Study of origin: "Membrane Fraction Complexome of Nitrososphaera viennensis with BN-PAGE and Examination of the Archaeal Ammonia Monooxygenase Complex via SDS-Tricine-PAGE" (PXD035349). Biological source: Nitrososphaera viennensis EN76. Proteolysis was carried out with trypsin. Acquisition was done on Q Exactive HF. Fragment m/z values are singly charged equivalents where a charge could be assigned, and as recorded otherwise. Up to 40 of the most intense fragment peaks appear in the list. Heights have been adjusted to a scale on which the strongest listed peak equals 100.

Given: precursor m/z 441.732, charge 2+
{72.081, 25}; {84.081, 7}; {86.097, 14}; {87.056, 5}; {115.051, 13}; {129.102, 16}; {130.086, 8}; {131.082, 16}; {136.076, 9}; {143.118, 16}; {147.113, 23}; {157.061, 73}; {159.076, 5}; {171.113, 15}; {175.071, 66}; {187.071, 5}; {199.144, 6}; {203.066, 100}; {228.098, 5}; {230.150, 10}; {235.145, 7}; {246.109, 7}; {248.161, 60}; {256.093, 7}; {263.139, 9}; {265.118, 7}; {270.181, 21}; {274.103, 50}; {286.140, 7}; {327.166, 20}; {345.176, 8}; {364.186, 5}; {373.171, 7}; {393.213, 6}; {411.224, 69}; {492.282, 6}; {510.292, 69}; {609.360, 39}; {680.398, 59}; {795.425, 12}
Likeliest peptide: SDAVVYTK (confident, 99%)
Mods: none
Molecular formula: C39H63N9O14
Monoisotopic mass: 881.4494 Da
Share of listed intensity explained: 84%
Bond coverage: 7 of 7
From protein: DUF432 domain-containing protein (NVIE_000120, A0A060HBN5)
Protein positions: 122-129
Precursor neutral mass: 881.449 Da
Marked peaks:
imm. V: 72.081
imm. K-NH3: 84.081
y1-H2O: 129.102
y1-NH3: 130.086
imm. Y: 136.076
int. AV-CO: 143.118
y1: 147.113
int. DA-CO: 159.076
int. AV: 171.113
a2: 175.071
int. DA: 187.071
int. VV: 199.144
b2: 203.066
y2-H2O: 230.150
int. VY-CO: 235.145
a3: 246.109
y2: 248.161
b3-H2O: 256.093
int. VY: 263.139
int. YT: 265.118
int. AVV: 270.181
b3: 274.103
int. DAV: 286.140
a4: 345.176
int. VYT: 364.186
b4: 373.171
y3-H2O: 393.213
y3: 411.224
y4-H2O: 492.282
y4: 510.292
y5: 609.360
y6: 680.398
y7: 795.425